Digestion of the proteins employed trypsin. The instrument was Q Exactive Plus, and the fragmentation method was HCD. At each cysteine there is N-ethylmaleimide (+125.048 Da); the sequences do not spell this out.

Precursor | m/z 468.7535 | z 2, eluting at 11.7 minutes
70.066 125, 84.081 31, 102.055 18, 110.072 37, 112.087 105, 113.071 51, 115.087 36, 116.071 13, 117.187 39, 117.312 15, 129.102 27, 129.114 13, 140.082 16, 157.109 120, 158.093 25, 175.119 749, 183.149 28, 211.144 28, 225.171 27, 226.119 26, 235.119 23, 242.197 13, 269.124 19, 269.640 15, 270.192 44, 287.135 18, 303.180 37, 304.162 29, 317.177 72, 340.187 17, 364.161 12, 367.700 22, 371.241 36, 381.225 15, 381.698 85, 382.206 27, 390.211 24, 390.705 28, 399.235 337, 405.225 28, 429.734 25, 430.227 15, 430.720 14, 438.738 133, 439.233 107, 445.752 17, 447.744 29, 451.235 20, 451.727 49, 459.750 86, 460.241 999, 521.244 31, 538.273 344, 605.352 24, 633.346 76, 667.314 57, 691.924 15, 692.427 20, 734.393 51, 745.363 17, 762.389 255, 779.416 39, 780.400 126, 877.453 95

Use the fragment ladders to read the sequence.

Precursor m/z 468.7535, charge 2+, neutral mass 935.492 Da.

Starting from water plus a proton (19.018), the y series reads from the C-terminus:
y1 175.119: +156.101 = R
y2 304.162: +129.043 = E
y4 538.273: +234.111 = possibly A + Y, or F + S, or H + P
y5 667.314: +129.041 = E
y6 780.400: +113.086 = L/I
Delta mass, final y ion to intact peptide (MH+): 156.10 = R

Reading the b ions from the N-terminus, with a proton (1.007) as the start:
b2 270.192: +269.185 = possibly L/I + R
b3 399.235: +129.043 = E
b5 633.346: +234.111 = possibly A + Y, or F + S, or H + P
b6 762.389: +129.043 = E
MH+ minus water minus the last b ion: 156.10 = R

Putting the steps together: RLE[gap 234.111]ER. This is not a full sequence. Leu and Ile weigh the same, so both are written L.

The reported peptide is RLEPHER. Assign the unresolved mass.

The gap of 234.111 is PH, calculated 234.112.
Its calculated mass is 935.494 Da, and the precursor gives 935.492.

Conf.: 99%
Peaks accounted for:
* 460.241 = precursor-17^2
* 175.119 = y1
* 538.273 = y4
* 399.235 = b3
* 762.389 = b6
* 780.400 = y6
* 70.066 = P immonium
* 157.109 = y1-18
* 112.087 = R-17 immonium
* 459.750 = precursor-18^2
* 381.698 = b6^2
* 633.346 = b5
* 317.177 = b5^2
* 667.314 = y5
* 734.393 = a6
* 270.192 = b2
* 110.072 = H immonium
* 371.241 = a3
* 521.244 = y4-17
* 304.162 = y2
* 390.705 = y6^2
* 382.206 = b3-17
* 158.093 = y1-17
* 605.352 = a5
* 235.119 = internal-PH
* 287.135 = y2-17
* 102.055 = E immonium
* 745.363 = b6-17
* 340.187 = internal-LEP
* 381.225 = b3-18
* 269.640 = y4^2
* 129.114 = a1
* 242.197 = a2
* 364.161 = internal-EPH